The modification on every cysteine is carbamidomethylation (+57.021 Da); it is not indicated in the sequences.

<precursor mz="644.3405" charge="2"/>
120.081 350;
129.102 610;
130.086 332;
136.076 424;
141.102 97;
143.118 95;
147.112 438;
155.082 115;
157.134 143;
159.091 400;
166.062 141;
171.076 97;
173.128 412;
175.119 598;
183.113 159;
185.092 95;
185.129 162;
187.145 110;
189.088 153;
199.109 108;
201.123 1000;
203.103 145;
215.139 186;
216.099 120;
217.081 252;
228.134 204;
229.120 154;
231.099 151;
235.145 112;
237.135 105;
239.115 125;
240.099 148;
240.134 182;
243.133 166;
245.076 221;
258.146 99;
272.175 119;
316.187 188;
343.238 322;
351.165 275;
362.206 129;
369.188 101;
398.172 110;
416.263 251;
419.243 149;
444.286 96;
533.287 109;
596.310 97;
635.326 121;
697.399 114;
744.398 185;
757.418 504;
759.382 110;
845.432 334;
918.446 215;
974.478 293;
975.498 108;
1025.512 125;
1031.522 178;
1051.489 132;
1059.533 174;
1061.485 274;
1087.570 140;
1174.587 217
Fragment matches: 147.11: y(1) +K, 343.24: y(3) +PV, 845.43: y(8), 974.48: y(9) +E, 1087.57: y(10) +L, 1174.59: y(11) +S, 201.12: b(2) +IS, 129.10: y(1)-H2O, 130.09: y(1)-NH3, 183.11: b(2)-H2O, 173.13: a(2), 635.33: prec-H2O++
Candidate sequences:
  ISLESSQAEPVK (99%)
Modified residues: none
Elemental formula: C55H94N14O21
Intensity explained: 32%
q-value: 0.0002
Source protein: Proliferation marker protein Ki-67 (Mki67, E9PVX6)
Protein positions: 1231-1242
Measured neutral mass: 1286.666 Da
Residues the ladder does not order: S5-E9, P10-V11

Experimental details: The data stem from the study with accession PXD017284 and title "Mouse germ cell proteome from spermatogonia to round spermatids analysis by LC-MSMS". Material from Mus musculus was analysed. Sample conditions: material: male germ cells; time: round spermatids; fraction: fraction 1. Protein digestion was performed with trypsin. The measurements used Q Exactive HF as the mass spectrometer and HCD for fragmentation.